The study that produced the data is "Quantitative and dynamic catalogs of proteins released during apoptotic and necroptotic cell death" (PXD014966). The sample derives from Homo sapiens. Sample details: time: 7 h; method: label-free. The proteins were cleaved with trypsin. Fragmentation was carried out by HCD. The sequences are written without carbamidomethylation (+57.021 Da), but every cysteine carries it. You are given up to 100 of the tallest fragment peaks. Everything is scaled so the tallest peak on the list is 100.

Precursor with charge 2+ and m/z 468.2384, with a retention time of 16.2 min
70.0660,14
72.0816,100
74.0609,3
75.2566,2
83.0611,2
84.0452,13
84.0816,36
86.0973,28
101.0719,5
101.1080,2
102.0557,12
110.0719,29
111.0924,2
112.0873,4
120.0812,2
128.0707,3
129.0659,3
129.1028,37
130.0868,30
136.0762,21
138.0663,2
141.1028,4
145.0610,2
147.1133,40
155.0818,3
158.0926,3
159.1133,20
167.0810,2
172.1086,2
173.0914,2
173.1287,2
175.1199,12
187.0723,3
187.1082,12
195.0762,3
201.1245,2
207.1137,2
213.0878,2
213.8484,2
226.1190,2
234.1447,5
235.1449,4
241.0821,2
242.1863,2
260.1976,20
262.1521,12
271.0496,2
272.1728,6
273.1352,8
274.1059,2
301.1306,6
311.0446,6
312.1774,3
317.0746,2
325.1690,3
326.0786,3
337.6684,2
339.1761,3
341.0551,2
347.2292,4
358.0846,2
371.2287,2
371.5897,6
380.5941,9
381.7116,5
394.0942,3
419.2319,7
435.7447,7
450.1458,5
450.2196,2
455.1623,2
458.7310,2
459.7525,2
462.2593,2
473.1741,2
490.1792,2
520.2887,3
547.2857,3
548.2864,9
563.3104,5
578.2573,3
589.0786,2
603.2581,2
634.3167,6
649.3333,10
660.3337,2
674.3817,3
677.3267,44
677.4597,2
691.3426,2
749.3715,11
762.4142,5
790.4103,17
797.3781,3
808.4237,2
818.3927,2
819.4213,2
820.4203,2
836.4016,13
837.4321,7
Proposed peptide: VSGETDLSK
Estimated probability: 99%
Modified residues: none | Error: +1.6 ppm | Matched intensity: 49% | Cleavages seen: 7 of 8 | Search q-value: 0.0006 | Species: Homo sapiens | Residues whose order the peaks leave open: G3-E4
Peak annotations: 72.0816 = Imm-V; 147.1133 = y1; 129.1028 = y1-H2O; 84.0816 = Imm-K-NH3; 130.0868 = y1-NH3; 86.0973 = Imm-L/I; 159.1133 = a2; 84.0452 = Imm-E-H2O; 836.4016 = y8; 102.0557 = Imm-E; 187.1082 = b2; 749.3715 = y7; 234.1447 = y2; 563.3104 = y5; 347.2292 = y3; 74.0609 = Imm-T; 462.2593 = y4; 101.1080 = Imm-K; 226.1190 = b3-H2O; 818.3927 = y8-H2O; 337.6684 = y6-H2O 2+; 274.1059 = int SGE
Likely also present: VYREELK [z=2] - 260.1976 = y2; 548.2864 = b4; 674.3817 = y5; 677.3267 = b5; 790.4103 = b6